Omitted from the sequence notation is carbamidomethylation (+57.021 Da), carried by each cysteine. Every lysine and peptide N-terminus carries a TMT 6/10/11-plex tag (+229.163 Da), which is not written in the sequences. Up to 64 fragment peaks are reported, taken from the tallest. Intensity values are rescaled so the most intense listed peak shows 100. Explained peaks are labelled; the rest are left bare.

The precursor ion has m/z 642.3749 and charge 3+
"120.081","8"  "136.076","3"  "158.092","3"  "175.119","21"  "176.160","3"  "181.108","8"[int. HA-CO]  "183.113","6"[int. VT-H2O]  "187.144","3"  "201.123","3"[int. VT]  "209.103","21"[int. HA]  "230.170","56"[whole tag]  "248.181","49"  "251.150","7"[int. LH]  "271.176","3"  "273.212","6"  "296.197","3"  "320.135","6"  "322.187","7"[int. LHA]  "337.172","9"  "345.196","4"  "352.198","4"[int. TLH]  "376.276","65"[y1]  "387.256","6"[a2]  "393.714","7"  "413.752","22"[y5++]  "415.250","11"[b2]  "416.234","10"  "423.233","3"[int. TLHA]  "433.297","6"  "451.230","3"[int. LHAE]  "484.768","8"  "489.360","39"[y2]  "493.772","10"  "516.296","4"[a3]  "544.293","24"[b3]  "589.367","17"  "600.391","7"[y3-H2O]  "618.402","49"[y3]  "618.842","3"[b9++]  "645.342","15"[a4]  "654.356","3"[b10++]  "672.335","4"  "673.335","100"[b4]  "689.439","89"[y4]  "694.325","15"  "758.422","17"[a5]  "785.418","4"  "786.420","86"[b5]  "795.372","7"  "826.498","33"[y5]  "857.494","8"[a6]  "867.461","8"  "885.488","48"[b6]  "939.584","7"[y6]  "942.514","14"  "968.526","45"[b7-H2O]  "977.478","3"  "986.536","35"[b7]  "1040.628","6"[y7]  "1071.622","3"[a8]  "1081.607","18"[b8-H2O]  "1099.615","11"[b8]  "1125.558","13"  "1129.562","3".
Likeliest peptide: GQEEIVTLHAEIK
Est. probability: 0.99
Mods: only the fixed ones
Formula: C80[13C]8H147N19[15N]2O26
Mass error: -0.3 ppm
Protein match: Uveal autoantigen with coiled-coil domains and ankyrin repeats (UACA, Q9BZF9)
Probable second peptide in the scan: ADYDTLSLR [z=2] - 175.12 y1 | 416.23 b2 | 589.37 y5 | 694.33 b4 | 795.37 b5 | 867.46 y7

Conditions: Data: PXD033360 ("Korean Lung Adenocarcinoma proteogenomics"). Species sampled: Homo sapiens. Sample conditions: material: lung tissue; clinical group: never-smoker lung adenocarcinoma without EGFR or ALK alteration; extract: tryptic peptides, high-pH reversed-phase fraction, global proteome; fraction: 4. The digesting enzyme was trypsin. Instrument used: Q Exactive. Fragmentation used: HCD.